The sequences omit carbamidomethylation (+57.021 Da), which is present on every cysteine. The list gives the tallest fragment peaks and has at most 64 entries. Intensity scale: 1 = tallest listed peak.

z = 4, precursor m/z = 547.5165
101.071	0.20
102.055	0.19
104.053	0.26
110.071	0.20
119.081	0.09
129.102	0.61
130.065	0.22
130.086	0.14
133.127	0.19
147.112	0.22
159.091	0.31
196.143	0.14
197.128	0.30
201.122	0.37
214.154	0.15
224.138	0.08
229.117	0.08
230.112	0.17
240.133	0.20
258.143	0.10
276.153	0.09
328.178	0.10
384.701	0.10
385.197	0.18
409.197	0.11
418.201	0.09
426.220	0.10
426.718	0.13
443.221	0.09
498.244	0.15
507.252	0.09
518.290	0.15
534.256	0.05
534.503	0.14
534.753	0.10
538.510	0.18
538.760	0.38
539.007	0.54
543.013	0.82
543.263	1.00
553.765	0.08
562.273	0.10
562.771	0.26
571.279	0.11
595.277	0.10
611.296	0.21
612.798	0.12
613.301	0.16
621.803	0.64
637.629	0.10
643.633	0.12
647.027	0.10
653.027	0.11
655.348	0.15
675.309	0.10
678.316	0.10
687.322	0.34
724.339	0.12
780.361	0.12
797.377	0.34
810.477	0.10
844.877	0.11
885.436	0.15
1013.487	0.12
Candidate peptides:
1. QLEKEWMTQQTEHNKEK: near certain
Mods: none | Calculated mass: 2186.0426 Da | Precursor mass error: -2.6 ppm | Share of listed intensity explained: 64% | Bonds covered: 11 of 16 | Protein: ATP-dependent RNA helicase SUPV3L1, mitochondrial (SUPV3L1, Q8IYB8) | Measured neutral mass: 2186.037 Da | Residues the ladder does not order: Q1-K4, T11-E12, N14-K15
Ions assigned:
mz,ion
147.112,y1
276.153,y2
518.290,y4
655.348,y5
328.178,y5^2
885.436,y7
443.221,y7^2
1013.487,y8
507.252,y8^2
571.279,y9^2
621.803,y10^2
687.322,y11^2
780.361,y12^2
844.877,y13^2
129.102,y1-H2O
130.086,y1-NH3
258.143,y2-H2O
498.244,y8-H2O^2
562.273,y9-H2O^2
562.771,y9-NH3^2
612.798,y10-H2O^2
678.316,y11-H2O^2
224.138,b2-H2O
611.296,b5-NH3
797.377,b6-NH3
101.071,a1
214.154,a2
543.013,precursor-H2O^4
543.263,precursor-NH3^4
230.112,internal TQ
102.055,imm E
104.053,imm M
110.071,imm H
159.091,imm W
613.301,y10-H2O^2 iso1

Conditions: Sampled organism(s): Homo sapiens. Protein digestion was performed with trypsin. Fragmentation was carried out by HCD.